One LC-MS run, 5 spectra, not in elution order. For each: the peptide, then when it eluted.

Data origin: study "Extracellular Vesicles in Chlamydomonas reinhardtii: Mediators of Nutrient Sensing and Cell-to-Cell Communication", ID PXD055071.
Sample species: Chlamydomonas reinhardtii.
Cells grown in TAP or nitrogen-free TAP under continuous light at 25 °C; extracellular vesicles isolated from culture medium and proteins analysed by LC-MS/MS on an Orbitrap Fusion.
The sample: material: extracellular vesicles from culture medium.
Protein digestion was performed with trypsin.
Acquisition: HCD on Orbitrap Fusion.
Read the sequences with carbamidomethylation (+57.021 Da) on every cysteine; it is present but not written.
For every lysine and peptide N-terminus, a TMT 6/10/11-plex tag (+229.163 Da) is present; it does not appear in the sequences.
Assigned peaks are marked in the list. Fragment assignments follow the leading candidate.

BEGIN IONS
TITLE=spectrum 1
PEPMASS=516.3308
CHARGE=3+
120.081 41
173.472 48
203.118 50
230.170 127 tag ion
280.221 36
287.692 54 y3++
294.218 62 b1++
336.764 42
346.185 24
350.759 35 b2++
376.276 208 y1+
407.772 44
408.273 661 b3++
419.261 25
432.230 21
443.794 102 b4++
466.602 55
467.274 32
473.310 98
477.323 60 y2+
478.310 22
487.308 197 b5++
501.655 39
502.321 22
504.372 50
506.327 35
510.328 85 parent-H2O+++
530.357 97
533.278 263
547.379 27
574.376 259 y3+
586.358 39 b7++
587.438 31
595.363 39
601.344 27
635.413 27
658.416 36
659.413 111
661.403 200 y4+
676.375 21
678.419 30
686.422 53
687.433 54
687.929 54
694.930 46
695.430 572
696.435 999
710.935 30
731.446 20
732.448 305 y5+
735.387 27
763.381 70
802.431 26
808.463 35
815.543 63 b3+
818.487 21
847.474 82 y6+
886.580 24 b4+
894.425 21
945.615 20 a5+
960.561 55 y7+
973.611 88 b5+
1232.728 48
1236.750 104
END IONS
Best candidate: KIDASPTK (very strong, 99%)
RT: 12.7 min

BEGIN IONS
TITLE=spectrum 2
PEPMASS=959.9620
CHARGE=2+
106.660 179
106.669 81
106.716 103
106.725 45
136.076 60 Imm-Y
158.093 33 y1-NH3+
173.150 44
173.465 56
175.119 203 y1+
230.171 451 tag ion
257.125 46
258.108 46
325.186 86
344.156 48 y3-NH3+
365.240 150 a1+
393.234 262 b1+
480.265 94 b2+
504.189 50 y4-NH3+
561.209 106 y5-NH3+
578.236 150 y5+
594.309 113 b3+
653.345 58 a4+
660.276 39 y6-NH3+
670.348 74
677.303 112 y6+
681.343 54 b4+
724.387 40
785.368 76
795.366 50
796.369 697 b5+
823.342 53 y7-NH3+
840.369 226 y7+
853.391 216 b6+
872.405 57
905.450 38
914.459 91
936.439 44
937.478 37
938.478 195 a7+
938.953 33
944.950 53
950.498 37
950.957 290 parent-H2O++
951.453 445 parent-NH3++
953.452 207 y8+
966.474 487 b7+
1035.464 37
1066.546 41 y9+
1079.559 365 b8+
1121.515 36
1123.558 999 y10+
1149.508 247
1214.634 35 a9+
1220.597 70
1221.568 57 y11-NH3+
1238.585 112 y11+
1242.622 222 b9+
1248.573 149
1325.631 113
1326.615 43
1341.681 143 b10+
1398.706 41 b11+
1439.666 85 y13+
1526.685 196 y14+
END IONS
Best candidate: YSNSDGIIYVGCGER (very strong, 99%)
RT: 20.1 min

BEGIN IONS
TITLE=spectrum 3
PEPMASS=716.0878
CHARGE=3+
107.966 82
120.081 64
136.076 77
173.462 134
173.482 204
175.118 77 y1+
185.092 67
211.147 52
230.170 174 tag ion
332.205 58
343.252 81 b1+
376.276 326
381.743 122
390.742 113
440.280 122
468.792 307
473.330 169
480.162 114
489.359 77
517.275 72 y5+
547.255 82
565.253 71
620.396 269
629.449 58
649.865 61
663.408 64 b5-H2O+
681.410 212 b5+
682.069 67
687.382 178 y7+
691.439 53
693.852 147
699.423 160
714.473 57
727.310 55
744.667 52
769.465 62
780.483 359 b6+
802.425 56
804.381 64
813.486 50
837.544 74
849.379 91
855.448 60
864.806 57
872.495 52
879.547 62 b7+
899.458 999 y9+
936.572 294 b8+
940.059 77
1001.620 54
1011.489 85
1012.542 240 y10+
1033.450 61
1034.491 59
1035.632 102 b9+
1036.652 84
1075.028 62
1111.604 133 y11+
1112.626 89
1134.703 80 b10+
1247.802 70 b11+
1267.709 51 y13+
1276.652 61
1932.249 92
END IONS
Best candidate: LPPGSVVGVVLPDVAAAAER (very strong, 99%)
RT: 35.5 min

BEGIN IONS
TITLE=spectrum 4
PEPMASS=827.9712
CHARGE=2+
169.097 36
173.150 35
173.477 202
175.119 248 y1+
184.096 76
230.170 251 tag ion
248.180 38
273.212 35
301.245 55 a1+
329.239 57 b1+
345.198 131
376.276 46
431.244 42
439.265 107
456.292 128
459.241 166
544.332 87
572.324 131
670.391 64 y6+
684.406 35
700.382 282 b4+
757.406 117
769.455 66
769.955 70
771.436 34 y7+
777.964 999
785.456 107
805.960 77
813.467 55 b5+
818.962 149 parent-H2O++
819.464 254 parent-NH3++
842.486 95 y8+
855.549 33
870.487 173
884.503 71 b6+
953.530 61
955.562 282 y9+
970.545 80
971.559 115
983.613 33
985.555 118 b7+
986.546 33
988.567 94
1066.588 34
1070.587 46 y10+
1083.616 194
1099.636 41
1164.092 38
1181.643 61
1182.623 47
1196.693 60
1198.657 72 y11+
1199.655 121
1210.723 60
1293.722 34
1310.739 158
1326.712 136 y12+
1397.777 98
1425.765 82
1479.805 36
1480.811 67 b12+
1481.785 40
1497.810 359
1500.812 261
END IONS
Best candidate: VQQDLATPGVLER (very strong, 99%)
RT: 21.1 min

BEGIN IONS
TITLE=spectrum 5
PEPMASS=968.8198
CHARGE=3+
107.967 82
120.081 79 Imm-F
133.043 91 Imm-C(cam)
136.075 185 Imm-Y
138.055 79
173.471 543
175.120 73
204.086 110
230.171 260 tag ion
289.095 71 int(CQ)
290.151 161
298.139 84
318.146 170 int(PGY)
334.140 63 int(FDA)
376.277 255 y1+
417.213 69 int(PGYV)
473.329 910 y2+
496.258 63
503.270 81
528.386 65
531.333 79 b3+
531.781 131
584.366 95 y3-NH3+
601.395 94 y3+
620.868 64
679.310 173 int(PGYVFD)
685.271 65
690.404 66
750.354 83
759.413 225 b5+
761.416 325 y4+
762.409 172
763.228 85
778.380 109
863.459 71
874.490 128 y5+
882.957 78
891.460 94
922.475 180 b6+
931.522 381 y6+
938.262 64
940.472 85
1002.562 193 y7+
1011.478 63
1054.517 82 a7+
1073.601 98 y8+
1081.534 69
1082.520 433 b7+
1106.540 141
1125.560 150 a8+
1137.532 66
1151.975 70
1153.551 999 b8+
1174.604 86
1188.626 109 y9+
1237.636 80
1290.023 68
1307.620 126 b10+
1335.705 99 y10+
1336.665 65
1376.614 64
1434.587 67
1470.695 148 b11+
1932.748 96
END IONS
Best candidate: TSLNNYCAPGYVFDAAGICQPK (very strong, 99%)
RT: 31.5 min